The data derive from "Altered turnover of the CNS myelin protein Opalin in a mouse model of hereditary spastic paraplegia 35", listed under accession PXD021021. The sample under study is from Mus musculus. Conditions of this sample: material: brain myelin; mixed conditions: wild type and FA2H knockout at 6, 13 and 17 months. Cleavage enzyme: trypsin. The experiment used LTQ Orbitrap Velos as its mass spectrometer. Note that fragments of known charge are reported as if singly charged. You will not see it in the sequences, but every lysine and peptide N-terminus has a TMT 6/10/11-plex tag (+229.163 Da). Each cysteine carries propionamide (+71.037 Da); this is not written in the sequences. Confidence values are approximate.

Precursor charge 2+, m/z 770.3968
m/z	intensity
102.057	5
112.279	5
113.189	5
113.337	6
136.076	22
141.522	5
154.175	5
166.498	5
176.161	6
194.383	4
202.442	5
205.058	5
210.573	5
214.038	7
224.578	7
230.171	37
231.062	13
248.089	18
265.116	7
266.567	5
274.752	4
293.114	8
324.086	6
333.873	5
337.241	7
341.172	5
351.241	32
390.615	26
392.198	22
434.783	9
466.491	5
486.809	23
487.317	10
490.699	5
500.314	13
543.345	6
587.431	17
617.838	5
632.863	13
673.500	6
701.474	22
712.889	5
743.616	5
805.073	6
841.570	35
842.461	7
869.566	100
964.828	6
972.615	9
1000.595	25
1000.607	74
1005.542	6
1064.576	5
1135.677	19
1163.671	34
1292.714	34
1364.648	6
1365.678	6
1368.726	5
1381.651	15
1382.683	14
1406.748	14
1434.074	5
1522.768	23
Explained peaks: 136.076 = imm(Y), 230.171 = whole tag, 231.062 = y2-NH3, 248.089 = y2, 587.431 = b1, 701.474 = b2, 841.570 = a4, 869.566 = b4, 972.615 = a5, 1000.607 = b5, 1135.677 = a6, 1163.671 = b6, 1292.714 = b7, 1406.748 = b8
Sequences that fit:
1) KNPAMYEND (99%)
PTMs: only the fixed ones | Calculated monoisotopic mass: 1538.7805 Da | Precursor mass error: -0.9 ppm | Share of listed intensity explained: 51% | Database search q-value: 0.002 | Source protein: Cytochrome b-c1 complex subunit 8 (Uqcrq, Q9CQ69) | Species: Mus musculus | Measured neutral mass: 1538.779 Da | Peptide ends: one end was not made by the enzyme